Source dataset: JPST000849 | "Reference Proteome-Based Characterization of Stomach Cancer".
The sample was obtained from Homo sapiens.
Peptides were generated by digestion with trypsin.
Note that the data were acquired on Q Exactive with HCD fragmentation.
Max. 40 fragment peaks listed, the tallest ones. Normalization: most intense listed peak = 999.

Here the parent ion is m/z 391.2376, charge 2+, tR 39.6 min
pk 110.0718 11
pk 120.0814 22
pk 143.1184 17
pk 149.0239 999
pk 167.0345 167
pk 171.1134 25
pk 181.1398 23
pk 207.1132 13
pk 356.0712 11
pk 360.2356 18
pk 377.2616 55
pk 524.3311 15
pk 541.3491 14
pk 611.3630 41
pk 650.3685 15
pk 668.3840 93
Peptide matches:
* LGSFPVR[Label:13C(6)] - 99%
Modified residues: a heavy SILAC label on R7; Formula: C30[13C]6H58N10O9; Calculated monoisotopic mass: 780.4590 Da; Mass error: +2.2 ppm; Share of listed intensity explained: 21%; Bond coverage: 5 of 6; Residues whose order the peaks leave open: P5-V6
Peak annotations: 668.3840 y(6), 377.2616 y(3), 611.3630 y(5), 171.1134 b(2), 181.1398 y(1), 120.0814 Imm-F, 360.2356 y(3)-17, 143.1184 a(2), 524.3311 y(4), 650.3685 y(6)-18